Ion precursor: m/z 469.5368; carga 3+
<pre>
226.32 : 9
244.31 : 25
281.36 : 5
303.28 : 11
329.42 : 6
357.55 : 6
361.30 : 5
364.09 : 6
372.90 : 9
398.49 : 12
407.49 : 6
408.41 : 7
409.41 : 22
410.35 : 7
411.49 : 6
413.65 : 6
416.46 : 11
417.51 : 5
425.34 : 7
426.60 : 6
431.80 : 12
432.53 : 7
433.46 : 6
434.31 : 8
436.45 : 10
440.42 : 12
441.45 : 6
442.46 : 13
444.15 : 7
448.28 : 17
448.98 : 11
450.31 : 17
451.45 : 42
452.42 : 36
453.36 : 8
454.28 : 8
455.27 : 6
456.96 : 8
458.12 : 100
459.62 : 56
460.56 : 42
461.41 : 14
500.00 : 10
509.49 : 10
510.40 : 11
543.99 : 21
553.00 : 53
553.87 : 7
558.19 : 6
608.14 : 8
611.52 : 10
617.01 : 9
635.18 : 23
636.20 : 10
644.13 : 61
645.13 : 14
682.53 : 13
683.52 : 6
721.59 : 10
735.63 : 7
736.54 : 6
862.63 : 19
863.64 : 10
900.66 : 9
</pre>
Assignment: C(+71.04)QSWSSM(+15.99)TPHR, 70% / something unlisted, 30%
Neutral mass: 1405.589 Da
Interpreted peaks:
* 303.28 = b2
* 329.42 = y5^2
* 372.90 = y6^2
* 409.41 = y3
* 410.35 = y3 iso1
* 416.46 = y7^2
* 440.42 = b7-18^2
* 500.00 = b8^2
* 509.49 = y8^2
* 510.40 = y4
* 553.00 = y9^2
* 617.01 = y10^2 or b10^2

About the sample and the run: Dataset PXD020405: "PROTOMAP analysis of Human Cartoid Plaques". Source organism: Homo sapiens. Recorded for this sample: material: carotid atherosclerotic plaque tissue; clinical group: carotid atherosclerosis; method: SDS-PAGE in-gel tryptic digest, label-free LC-MS/MS; fraction: gel band 5. Proteins were proteolysed with trypsin. Tandem mass spectra were obtained by CID. Fragment tolerance: 0.5 m/z.